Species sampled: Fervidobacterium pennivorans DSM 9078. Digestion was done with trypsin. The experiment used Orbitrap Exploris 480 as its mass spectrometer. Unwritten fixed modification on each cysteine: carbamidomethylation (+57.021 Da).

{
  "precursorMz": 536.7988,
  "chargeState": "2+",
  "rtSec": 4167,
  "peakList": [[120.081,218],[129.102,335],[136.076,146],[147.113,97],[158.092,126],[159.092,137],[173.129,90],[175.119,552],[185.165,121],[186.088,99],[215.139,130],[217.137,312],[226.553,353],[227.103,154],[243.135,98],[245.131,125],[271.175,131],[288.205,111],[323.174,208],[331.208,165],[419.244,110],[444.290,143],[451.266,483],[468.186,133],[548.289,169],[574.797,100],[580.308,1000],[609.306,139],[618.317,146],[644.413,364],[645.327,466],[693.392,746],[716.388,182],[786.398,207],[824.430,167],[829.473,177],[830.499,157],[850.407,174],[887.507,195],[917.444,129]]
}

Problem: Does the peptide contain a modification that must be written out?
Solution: None.

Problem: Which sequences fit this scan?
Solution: ANGWSLIGVR
Confidence in the match: 99%
Other possibilities: n/a

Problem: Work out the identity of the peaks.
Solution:
175.119 y1
644.413 y6
887.507 y8
331.208 y3
830.499 y7
444.290 y4
159.092 Imm-W
158.092 a2
186.088 b2
Apparently also in the isolation window: TKQEIDAMIEYIR, charge 3, m/z 537.28; its peaks: y2 288.205, y3 451.266, y4 580.308, y5 693.392, b7 786.398, y6 824.430, b8 917.444